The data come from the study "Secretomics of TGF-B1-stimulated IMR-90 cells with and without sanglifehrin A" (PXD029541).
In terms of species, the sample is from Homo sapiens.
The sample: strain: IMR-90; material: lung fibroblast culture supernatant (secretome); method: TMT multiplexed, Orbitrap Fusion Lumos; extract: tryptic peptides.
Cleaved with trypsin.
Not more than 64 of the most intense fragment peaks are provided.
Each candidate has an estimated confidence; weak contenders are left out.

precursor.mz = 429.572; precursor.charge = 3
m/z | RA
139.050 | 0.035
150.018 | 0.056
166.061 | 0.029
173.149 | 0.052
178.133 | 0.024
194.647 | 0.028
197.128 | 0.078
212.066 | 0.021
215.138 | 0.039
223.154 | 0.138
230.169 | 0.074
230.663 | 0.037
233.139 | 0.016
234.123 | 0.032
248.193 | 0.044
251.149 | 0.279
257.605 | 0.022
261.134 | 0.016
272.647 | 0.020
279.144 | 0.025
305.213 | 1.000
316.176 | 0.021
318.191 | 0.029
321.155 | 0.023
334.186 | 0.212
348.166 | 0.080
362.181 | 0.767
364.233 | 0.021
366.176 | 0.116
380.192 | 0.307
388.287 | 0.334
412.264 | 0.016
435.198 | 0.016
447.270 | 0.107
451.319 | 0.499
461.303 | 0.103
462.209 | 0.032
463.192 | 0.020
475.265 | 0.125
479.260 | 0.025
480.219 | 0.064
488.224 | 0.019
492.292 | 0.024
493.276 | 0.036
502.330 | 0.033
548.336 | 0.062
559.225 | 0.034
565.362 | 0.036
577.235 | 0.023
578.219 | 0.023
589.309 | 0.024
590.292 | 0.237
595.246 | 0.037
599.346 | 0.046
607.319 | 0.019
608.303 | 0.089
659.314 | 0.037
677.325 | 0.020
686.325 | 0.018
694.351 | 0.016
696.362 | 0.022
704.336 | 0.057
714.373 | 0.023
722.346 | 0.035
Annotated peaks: 451.319 y1 +K[TMTpro], 565.362 y2 +N, 380.192 b3 +ELH, 493.276 b4 +L, 608.303 b5 +D, 722.346 b6 +N, 548.336 y2-NH3, 362.181 b3-H2O, 475.265 b4-H2O, 590.292 b5-H2O, 704.336 b6-H2O, 215.138 a2, 694.351 a6, 364.233 int LHL, 366.176 int HLD, 479.260 int LHLD, 480.219 int HLDN, 305.213 tag ion
Call: ELHLDNNK[TMTpro]
Confidence: 99%
Share of listed intensity explained: 59%; Cleavages seen: 5 of 7; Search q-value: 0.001; Order taken from the database: E1-H3